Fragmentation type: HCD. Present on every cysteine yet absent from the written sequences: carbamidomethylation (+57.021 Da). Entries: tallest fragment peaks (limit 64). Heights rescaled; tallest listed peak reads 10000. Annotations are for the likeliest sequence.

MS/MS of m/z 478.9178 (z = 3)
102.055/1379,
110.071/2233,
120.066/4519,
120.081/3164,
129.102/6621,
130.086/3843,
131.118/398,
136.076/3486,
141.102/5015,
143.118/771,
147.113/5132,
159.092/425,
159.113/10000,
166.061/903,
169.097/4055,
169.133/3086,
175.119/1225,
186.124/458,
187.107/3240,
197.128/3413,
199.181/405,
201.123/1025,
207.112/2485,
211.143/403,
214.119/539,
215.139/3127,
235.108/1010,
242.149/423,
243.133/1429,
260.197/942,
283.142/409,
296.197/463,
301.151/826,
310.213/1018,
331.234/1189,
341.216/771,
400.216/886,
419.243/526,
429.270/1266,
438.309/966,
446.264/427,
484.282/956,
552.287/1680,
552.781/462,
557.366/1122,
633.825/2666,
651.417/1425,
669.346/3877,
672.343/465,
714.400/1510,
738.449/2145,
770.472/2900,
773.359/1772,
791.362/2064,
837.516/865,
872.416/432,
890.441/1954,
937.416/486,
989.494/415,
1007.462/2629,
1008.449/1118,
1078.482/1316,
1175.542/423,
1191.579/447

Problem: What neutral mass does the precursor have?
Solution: 1433.732 Da, found by subtracting 1.00728 from the m/z and multiplying the difference by 3.

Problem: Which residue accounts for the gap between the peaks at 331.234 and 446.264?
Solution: Observed 115.030, residue mass 115.027, matched to asparagine (N) with deamidation.

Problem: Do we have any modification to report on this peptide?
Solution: Yes. Modification list: deamidation on N9.

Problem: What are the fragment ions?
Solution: 147.113 (y1), 260.197 (y2), 331.234 (y3), 446.264 (y4), 672.343 (y6), 552.287 (y9 2+), 633.825 (y10 2+), 669.346 (y11 2+), 169.097 (b2), 989.494 (b8), 1175.542 (b10), 129.102 (y1-H2O), 130.086 (y1-NH3), 141.102 (a2), 102.055 (E immonium), 120.081 (F immonium), 136.076 (Y immonium)

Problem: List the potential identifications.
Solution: {"PAYFQRPEN[+0.9840]ALK": "98%"}

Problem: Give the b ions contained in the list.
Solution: b2, b8 and b10.

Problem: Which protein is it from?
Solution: Eukaryotic translation initiation factor 3 subunit A (EIF3A, Q14152), residues 2 to 13.

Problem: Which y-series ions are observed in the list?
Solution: y1, y2, y3, y4, y6, y9, y10 and y11.

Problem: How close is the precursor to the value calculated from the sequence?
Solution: The mass error is +0.9 ppm, as the calculated m/z is 478.9174.